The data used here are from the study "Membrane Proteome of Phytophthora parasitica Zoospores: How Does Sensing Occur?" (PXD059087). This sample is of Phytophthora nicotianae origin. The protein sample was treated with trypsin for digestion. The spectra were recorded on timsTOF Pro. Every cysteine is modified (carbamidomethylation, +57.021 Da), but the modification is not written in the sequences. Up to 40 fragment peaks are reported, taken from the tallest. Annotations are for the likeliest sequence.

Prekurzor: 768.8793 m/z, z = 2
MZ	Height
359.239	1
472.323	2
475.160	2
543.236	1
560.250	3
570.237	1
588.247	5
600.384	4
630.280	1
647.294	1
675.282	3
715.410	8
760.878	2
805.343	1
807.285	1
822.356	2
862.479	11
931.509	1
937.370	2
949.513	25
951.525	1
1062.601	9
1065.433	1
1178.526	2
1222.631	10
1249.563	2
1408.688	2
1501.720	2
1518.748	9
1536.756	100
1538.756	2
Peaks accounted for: 359.239 y3; 472.323 y4; 475.160 b5; 560.250 a6; 570.237 b6-H2O; 588.247 b6; 600.384 y5; 675.282 b7; 715.410 y6; 822.356 b8; 862.479 y7; 931.509 y8-H2O; 937.370 b9; 949.513 y8; 1062.601 y9; 1065.433 b10; 1178.526 b11; 1222.631 y10; 1249.563 b12; 1408.688 y12; 1536.756 prec
Peptide call: AGGECLSFDQLALR (prob. 99%)
Chemical formula: C65H105N19O22S; Calculated mass: 1535.7402 Da; Explained intensity: 90%; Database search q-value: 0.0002; Neutral mass: 1535.744 Da